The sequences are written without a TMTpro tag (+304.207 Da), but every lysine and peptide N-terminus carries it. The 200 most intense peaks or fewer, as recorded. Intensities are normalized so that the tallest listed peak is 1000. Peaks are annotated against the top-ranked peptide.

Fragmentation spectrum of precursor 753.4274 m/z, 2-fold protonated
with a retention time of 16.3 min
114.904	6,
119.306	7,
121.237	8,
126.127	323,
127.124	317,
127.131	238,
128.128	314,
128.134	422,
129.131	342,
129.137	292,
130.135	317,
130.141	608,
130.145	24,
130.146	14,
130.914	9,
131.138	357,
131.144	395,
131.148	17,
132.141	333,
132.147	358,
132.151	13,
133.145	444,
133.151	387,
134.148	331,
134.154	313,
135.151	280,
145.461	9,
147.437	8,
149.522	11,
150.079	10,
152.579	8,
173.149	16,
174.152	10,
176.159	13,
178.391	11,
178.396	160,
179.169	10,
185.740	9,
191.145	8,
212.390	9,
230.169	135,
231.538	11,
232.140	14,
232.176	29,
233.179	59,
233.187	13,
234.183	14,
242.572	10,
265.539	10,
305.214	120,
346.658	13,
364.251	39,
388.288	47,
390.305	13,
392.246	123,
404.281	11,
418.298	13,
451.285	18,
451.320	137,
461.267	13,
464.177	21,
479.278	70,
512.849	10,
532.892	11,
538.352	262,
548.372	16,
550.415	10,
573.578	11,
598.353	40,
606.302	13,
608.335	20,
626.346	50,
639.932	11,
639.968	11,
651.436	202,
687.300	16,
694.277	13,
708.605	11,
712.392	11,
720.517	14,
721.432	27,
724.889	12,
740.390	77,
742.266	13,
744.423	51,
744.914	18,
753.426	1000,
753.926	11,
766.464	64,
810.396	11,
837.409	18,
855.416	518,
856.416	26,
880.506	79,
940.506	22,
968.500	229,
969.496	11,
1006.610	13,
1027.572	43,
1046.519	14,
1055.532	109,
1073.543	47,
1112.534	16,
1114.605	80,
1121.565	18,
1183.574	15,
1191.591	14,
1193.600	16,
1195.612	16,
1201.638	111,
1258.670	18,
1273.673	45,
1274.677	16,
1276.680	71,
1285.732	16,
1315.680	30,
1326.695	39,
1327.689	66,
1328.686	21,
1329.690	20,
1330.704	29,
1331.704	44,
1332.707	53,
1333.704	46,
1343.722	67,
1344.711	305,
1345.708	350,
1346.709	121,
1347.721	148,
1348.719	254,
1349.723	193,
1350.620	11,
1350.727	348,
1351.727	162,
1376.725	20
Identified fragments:
mz,ion
126.127,reporter ion
127.124,reporter ion
127.131,reporter ion
128.128,reporter ion
128.134,reporter ion
129.131,reporter ion
129.137,reporter ion
130.135,reporter ion
130.141,reporter ion
130.145,reporter ion
130.146,reporter ion
131.138,reporter ion
131.144,reporter ion
131.148,reporter ion
132.141,reporter ion
132.147,reporter ion
132.151,reporter ion
133.145,reporter ion
133.151,reporter ion
134.148,reporter ion
134.154,reporter ion
135.151,reporter ion
305.214,intact tag
364.251,a1
392.246,b1
451.285,a2
451.320,y1
461.267,b2-H2O
464.177,int SFND
479.278,b2
538.352,y2
598.353,a3
608.335,b3-H2O
626.346,b3
651.436,y3
712.392,a4
740.390,b4
744.423,prec-H2O(2+)
744.914,prec-NH3(2+)
753.426,prec(2+)
753.926,prec(2+)+i
766.464,y4
837.409,b5-H2O
855.416,b5
856.416,b5+i
880.506,y5
940.506,a6
968.500,b6
969.496,b6+i
1027.572,y6
1055.532,b7
1114.605,y7
Putative peptide: SSFNDISK - 99%
Chemical formula: C54[13C]14H110N12[15N]4O21
Precursor mass error: +1.3 ppm
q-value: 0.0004
Neutral mass: 1504.840 Da
Order not fixed by the main ion series: none

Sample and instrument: In terms of species, the sample is from Saccharomyces cerevisiae. Experimental condition: strain: W303; material: cells; genotype: wild type; medium: YEPD (yeast extract, peptone, glucose); method: TMT isobaric labelling. Proteolysis was carried out with trypsin. The data were collected using HCD fragmentation.